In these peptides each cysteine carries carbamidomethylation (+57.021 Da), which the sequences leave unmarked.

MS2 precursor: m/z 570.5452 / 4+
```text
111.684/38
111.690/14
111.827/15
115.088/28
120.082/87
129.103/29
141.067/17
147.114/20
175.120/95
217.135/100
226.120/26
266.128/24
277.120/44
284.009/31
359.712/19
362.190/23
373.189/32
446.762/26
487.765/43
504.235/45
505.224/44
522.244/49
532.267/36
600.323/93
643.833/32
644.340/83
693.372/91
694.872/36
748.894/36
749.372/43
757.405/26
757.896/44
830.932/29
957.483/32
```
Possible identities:
#1 QHQQPFQVSPQPFLNRGDR - 0.99
Calculated monoisotopic mass: 2278.1355 Da | Mass error: +7.1 ppm | Intensity explained: 55% | Protein: Putative Polycomb group protein ASXL2 (ASXL2, Q76L83) | Position in protein: 592-610 | Neutral mass: 2278.152 Da | Residues the ladder does not order: Q1-H2, P10-Q11, P12-D18
Explained peaks: 175.120 y1 +R | 487.765 y8^2 | 600.323 y10^2 +PQ | 643.833 y11^2 +S | 693.372 y12^2 +V | 757.405 y13^2 +Q | 830.932 y14^2 +F | 266.128 b2 +QH | 522.244 b4 +QQ | 957.483 y8-NH3 | 748.894 y13-NH3^2 | 504.235 b4-H2O | 505.224 b4-NH3 | 226.120 int QP | 373.189 int QPF | 120.082 immonium F

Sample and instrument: Source species: Homo sapiens. The peptides result from digestion with trypsin. Note that fragmentation was by HCD.